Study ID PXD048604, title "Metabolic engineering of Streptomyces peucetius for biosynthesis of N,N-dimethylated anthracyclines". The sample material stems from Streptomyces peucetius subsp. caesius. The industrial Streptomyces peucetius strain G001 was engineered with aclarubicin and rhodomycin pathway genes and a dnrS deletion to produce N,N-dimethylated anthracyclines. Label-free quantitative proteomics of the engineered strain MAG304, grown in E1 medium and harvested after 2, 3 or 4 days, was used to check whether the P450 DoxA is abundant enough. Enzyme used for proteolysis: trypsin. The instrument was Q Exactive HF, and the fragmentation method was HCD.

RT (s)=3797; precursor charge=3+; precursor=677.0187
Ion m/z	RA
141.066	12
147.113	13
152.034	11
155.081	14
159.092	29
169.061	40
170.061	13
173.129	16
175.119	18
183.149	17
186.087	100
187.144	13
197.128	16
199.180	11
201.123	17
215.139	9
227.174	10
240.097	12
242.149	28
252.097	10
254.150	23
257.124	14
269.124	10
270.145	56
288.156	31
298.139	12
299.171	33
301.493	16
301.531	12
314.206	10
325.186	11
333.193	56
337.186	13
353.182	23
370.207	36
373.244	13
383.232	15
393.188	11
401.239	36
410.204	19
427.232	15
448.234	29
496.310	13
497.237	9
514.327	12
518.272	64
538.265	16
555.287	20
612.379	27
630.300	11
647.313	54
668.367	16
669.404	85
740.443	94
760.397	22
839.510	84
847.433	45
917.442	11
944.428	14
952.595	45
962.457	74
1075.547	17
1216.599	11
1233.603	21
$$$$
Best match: GQLQQIQGTIDSLEGQWK - firm
Modified residues: none; Monoisotopic mass: 2028.0276 Da; Intensity explained: 49%; Bond coverage: 14 of 17; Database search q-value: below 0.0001; Source protein: WXG100 family type VII secretion target (OGH68_27070, A0ABY6ICM5); Location: 28-45; Neutral mass: 2028.034 Da; Order not fixed by the main ion series: G1-Q2, G8-T9, G15-Q16
Peaks accounted for: 147.11: y1; 333.19: y2; 518.27: y4; 647.31: y5; 760.40: y6; 847.43: y7; 962.46: y8; 1075.55: y9; 538.27: y9 2+; 1233.60: y11; 186.09: b2; 299.17: b3; 427.23: b4; 555.29: b5; 668.37: b6; 1216.60: y11-NH3; 169.06: b2-NH3; 410.20: b4-NH3; 173.13: internal SL-CO; 187.14: internal TI-CO; 197.13: internal TI-H2O; 201.12: internal SL; 215.14: internal TI; 242.15: internal QL; 257.12: internal QQ; 370.21: internal QLQ; 159.09: imm W
Apparently also in the isolation window: SSLLLVAGPLGIGR (2+, m/z 676.92): 175.12: y1; 288.16: b3; 401.24: b4; 514.33: b5; 612.38: y6; 669.40: y7; 740.44: y8; 839.51: y9; 952.60: y10